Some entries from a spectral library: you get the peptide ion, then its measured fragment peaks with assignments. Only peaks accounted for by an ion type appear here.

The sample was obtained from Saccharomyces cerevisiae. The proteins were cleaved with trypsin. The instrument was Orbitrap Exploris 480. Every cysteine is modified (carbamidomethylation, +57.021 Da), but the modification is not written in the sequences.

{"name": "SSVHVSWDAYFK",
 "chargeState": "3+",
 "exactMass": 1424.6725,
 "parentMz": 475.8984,
 "peaks": [[110.072, 68, "H immonium"], [120.081, 100, "F immonium"], [129.102, 66, "y1-H2O"], [130.087, 21, "y1-NH3"], [136.076, 61, "Y immonium"], [147.077, 30, "a2"], [147.113, 46, "y1"], [159.092, 75, "W immonium"], [175.071, 19, "b2"], [209.140, 20, "internal-VH-CO"], [237.135, 55, "internal-VH"], [294.181, 71, "y2"], [306.156, 20, "internal-SVH-H2O"], [324.167, 29, "internal-SVH"], [336.204, 15, "internal-VHV"], [350.135, 25, "internal-DAY"], [383.205, 15, "a4"], [411.198, 36, "b4"], [457.245, 41, "y3"], [510.269, 21, "b5"], [528.281, 33, "y4"], [576.779, 15, "y9 2+"], [597.303, 20, "b6"], [643.310, 44, "y5"], [916.423, 29, "y7"], [1015.485, 18, "y8"]]}
Reliability: 99%